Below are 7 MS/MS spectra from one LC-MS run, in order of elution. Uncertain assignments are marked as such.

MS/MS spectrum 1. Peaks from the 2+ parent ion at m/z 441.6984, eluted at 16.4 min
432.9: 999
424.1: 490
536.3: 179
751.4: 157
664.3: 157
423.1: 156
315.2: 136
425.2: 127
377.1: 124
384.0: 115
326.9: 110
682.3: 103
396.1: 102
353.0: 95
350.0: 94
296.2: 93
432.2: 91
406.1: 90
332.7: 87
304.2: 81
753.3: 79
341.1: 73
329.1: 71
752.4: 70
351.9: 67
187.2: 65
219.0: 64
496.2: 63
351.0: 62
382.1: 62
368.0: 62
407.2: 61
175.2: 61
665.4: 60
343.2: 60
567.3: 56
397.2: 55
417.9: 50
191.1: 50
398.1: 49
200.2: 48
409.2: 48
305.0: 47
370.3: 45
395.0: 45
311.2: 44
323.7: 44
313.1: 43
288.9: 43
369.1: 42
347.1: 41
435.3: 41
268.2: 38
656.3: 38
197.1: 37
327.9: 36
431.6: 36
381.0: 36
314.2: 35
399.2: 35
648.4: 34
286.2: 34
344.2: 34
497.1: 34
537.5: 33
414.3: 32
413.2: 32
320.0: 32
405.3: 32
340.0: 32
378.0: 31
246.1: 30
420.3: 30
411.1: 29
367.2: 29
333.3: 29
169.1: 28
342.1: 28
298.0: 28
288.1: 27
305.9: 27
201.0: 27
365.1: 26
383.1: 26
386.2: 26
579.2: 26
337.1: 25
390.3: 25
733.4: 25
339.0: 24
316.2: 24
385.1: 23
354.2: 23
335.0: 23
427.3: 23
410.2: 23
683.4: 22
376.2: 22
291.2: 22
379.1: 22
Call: MSQTMER (0.80); another sequence or form (0.20)
Labelled peaks:
| m/z | ion |
|---|---|
| 175.2 | y1 |
| 191.1 | a2 |
| 219.0 | b2 |
| 304.2 | y2 |
| 332.7 | y5^2 |
| 347.1 | b3 |
| 432.9 | precursor-18^2 |
| 435.3 | y3 |
| 536.3 | y4 |
| 537.5 | y4 isotope |
| 579.2 | b5 |
| 664.3 | y5 |
| 665.4 | y5 isotope |
| 751.4 | y6 |
| 752.4 | y6 isotope |

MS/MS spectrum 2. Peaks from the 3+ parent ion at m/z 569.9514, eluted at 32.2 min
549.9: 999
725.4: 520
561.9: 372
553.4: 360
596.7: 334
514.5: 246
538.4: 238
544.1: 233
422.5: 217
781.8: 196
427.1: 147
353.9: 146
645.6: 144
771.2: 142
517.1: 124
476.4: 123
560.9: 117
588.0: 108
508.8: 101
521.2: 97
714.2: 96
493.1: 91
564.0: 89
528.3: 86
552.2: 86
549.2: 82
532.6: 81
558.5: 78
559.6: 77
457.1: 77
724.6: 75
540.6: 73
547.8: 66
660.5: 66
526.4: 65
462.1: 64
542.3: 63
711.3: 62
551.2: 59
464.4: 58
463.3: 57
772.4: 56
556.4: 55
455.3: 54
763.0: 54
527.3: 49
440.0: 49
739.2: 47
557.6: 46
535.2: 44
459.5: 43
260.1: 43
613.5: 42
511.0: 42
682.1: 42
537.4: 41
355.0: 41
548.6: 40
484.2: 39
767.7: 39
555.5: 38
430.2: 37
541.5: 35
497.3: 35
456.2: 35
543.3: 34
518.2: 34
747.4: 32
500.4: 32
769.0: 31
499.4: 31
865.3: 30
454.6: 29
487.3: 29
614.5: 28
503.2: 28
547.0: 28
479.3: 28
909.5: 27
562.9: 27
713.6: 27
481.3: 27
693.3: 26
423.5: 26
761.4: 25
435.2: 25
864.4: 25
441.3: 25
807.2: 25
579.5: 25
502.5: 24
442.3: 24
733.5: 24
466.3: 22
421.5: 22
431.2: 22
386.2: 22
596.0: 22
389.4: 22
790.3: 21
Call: RYDRDGIAEDQELK (0.60); another sequence or form (0.40)
Labelled peaks:
| m/z | ion |
|---|---|
| 260.1 | y2 |
| 435.2 | b3 |
| 517.1 | y4 |
| 518.2 | y4 isotope |
| 564.0 | precursor-18^3 |
| 596.7 | b10^2 |
| 761.4 | y6 |
| 781.8 | b13^2 |

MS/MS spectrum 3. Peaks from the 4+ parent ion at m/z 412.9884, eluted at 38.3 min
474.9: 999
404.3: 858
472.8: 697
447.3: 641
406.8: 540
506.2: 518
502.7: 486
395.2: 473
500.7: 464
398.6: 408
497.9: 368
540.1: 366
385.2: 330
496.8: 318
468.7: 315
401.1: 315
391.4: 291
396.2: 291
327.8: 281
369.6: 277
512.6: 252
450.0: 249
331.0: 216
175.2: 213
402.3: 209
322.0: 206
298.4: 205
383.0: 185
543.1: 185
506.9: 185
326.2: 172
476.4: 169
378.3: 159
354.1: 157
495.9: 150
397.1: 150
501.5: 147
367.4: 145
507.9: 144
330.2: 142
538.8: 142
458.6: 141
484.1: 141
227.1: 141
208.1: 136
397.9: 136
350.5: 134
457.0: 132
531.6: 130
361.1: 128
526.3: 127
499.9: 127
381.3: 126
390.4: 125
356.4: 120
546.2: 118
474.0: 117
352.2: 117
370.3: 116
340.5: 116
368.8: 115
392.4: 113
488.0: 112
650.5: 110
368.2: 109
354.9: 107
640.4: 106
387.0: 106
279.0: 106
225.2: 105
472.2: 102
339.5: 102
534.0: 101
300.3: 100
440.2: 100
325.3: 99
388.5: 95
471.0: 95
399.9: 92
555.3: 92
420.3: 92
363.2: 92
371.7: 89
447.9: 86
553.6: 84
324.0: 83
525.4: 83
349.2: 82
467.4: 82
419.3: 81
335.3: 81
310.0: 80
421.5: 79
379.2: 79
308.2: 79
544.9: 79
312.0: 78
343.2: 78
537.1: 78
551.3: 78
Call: no reliable match

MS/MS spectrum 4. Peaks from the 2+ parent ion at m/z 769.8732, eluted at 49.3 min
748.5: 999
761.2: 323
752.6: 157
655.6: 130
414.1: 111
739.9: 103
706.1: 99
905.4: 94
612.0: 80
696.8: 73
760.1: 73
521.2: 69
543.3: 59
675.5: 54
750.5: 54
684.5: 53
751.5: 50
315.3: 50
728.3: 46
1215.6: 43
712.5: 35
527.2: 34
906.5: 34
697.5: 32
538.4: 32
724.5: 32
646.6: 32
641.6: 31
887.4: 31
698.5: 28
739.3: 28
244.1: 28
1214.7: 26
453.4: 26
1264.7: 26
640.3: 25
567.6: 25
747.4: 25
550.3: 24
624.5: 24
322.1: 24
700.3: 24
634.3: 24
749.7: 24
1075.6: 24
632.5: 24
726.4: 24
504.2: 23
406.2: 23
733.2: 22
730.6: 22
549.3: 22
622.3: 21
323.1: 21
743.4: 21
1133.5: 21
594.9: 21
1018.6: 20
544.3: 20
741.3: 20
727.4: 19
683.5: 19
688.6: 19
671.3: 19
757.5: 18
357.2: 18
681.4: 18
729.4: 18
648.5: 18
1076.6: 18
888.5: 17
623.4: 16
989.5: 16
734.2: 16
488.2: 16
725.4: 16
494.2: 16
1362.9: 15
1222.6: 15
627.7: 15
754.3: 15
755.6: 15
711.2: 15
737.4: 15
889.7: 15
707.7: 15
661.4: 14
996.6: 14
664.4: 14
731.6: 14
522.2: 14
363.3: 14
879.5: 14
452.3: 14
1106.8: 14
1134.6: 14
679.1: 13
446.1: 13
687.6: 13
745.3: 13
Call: none found

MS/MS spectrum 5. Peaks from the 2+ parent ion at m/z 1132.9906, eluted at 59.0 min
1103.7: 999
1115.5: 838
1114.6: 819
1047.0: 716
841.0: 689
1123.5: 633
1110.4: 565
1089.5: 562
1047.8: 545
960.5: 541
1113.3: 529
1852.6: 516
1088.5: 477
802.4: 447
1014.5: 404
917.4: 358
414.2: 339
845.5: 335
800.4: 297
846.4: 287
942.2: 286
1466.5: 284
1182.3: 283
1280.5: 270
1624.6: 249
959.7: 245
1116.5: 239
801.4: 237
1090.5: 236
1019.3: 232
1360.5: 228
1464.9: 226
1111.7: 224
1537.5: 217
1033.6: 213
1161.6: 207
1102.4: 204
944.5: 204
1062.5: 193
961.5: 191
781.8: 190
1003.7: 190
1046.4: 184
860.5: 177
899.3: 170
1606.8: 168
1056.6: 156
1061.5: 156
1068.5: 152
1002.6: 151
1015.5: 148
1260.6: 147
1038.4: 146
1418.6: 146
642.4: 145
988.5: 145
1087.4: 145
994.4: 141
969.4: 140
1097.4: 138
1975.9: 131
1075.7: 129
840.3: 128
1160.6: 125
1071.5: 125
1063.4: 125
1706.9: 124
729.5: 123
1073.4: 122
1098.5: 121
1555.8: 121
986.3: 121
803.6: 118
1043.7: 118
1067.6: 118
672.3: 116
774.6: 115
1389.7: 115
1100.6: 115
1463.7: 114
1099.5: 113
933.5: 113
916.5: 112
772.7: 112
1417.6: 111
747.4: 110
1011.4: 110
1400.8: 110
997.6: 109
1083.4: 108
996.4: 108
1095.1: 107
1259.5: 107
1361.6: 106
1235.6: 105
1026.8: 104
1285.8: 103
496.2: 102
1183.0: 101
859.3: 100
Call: unidentified

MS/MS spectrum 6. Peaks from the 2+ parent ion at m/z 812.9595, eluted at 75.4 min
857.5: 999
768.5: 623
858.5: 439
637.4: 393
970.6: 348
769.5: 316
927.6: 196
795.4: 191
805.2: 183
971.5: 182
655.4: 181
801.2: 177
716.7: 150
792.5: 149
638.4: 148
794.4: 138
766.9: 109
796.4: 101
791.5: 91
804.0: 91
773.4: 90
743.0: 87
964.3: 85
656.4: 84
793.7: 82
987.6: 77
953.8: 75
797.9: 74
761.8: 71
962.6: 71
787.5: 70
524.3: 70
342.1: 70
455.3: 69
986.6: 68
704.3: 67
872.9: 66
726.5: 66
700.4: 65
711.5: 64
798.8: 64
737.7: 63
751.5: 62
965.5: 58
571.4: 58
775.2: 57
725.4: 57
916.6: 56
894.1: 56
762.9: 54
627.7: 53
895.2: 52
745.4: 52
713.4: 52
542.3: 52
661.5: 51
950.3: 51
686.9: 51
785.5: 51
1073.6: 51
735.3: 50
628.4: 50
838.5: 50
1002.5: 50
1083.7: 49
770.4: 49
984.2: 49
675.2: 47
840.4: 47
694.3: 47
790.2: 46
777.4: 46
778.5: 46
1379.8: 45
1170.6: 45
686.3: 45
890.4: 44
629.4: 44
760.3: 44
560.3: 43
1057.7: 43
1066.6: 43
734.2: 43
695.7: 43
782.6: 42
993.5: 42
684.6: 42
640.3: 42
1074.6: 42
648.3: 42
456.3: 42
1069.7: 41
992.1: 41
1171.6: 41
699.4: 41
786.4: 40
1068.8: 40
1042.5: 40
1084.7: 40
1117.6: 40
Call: unknown

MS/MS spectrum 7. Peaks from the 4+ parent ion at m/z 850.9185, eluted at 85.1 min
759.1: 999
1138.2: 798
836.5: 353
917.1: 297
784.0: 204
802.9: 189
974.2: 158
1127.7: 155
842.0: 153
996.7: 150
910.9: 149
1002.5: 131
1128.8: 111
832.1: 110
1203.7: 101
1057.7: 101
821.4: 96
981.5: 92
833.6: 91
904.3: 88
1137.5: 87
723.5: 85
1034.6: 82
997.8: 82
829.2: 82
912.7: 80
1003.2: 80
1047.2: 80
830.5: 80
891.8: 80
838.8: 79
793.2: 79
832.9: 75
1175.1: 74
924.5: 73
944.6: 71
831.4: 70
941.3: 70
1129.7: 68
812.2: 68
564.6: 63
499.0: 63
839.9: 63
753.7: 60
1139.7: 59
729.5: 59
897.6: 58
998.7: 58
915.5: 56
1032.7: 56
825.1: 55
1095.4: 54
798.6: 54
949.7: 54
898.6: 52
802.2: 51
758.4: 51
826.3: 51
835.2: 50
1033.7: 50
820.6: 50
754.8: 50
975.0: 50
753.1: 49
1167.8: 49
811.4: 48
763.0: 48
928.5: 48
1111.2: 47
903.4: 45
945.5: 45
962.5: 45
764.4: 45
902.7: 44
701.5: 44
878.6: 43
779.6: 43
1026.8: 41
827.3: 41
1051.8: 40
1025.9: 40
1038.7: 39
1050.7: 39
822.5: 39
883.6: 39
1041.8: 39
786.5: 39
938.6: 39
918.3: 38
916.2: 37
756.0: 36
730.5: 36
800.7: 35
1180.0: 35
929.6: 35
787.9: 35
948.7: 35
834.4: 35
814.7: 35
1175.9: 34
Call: no confident match

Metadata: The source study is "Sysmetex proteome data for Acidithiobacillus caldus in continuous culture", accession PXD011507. Taxonomy: Acidithiobacillus caldus. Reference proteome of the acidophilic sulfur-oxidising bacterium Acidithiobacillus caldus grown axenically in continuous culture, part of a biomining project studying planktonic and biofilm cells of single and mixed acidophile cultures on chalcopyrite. The sample: strain: DSM 8584; genome: GCF_000175575.2; setting: axenic continuous culture, 38 °C; medium: Mackintosh basal salt medium with 5 mM potassium tetrathionate, pH 2.0. The proteins underwent trypsin digestion. Data were collected with CID fragmentation on LTQ Orbitrap Elite. Low-resolution MS/MS; allow 0.5 m/z on fragment masses.